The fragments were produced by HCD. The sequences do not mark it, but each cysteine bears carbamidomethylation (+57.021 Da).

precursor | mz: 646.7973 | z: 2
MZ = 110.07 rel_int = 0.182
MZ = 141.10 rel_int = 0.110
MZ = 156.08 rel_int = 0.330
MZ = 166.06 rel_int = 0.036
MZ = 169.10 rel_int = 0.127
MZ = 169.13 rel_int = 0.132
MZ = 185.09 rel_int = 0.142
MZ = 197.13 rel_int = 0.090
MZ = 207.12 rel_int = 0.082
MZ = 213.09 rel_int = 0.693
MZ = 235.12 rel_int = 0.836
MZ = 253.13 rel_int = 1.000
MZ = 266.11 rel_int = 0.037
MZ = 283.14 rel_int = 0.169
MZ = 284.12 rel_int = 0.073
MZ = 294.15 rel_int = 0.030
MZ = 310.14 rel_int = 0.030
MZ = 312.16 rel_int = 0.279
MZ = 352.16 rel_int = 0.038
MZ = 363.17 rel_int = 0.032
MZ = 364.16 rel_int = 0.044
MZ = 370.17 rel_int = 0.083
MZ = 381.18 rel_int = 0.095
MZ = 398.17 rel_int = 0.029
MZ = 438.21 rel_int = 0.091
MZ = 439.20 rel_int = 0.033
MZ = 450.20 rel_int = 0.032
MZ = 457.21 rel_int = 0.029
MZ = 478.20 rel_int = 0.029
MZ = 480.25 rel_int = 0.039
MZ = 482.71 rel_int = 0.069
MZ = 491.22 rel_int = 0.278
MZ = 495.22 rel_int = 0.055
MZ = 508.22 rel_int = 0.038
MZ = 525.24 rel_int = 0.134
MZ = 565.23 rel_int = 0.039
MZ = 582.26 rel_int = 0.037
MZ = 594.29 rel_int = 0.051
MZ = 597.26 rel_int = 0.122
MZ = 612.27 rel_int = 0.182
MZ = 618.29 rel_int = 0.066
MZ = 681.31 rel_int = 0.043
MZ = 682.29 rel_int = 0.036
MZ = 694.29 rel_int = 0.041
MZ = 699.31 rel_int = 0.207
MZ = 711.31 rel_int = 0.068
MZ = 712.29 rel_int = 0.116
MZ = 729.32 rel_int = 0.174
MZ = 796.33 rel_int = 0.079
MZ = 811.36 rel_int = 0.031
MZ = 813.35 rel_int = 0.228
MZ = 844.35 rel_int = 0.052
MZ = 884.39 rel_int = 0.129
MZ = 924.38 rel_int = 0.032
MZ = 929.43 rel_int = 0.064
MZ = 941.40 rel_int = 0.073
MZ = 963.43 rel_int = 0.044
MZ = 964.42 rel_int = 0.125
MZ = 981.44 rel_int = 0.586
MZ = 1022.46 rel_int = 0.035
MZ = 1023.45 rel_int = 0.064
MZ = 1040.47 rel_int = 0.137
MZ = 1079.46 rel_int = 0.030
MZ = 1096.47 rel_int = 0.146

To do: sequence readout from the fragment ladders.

Precursor at m/z 646.7973 and 2+, hence neutral mass 1291.580 Da.

The y-ion series, read from the C-terminus, with a start of 19.018 (water plus a proton):
y1 156.08: +137.06 = H
y2 253.13: +97.05 = P
y4 438.21: +185.08 = a gap that fits A + N, or G + Q (order open)
y5 525.24: +87.03 = S
y6 612.27: +87.03 = S
y7 699.31: +87.04 = S
y8 813.35: +114.04 = N
y9 884.39: +71.04 = A
y10 981.44: +97.05 = P
y11 1096.47: +115.03 = D
End of the y ladder to MH+: 196.12 = a gap that fits P + V (order open)

b series, read from the N-terminus, beginning at a proton (1.007):
b2 197.13: +196.12 = a gap that fits P + V (order open)
b3 312.16: +115.03 = D
b5 480.25: +168.09 = a gap that fits A + P (order open)
b6 594.29: +114.04 = N
b ion 1040.47: +446.18 = a stretch that the mass alone does not identify
Mass difference, last b ion to MH+ minus H2O: 234.11 = a gap that fits A + Y, or F + S, or H + P (order open)

What the steps support is (196.12 Da)DPANSSS(185.08 Da)PH; they leave the rest open.

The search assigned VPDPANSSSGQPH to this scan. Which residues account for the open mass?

- VP: calculated 196.121, observed 196.12
- GQ: calculated 185.080, observed 185.08
Peptide mass: 1291.579 Da (calculated).

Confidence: 99%
Peak annotations: Imm-H 110.07; internal PA-CO 141.10; y1 156.08; internal PA 169.10; a2 169.13; internal PD-CO 185.09; b2 197.13; internal PD 213.09; y2-H2O 235.12; y2 253.13; internal PAN 283.14; internal DPA 284.12; b3-H2O 294.15; internal PDP 310.14; b3 312.16; y3-NH3 364.16; internal PANS 370.17; internal PDPA 381.18; internal DPAN 398.17; y4 438.21; internal PANSS 457.21; b5 480.25; y10-NH3++ 482.71; y10++ 491.22; internal PDPAN 495.22; y5-NH3 508.22; y5 525.24; internal PDPANS 582.26; b6 594.29; y12++ 597.26; y6 612.27; y7 699.31; y8-NH3 796.33; y8 813.35; y9 884.39; y10-H2O 963.43; y10-NH3 964.42; y10 981.44; b11-H2O 1022.46; b11 1040.47; y11 1096.47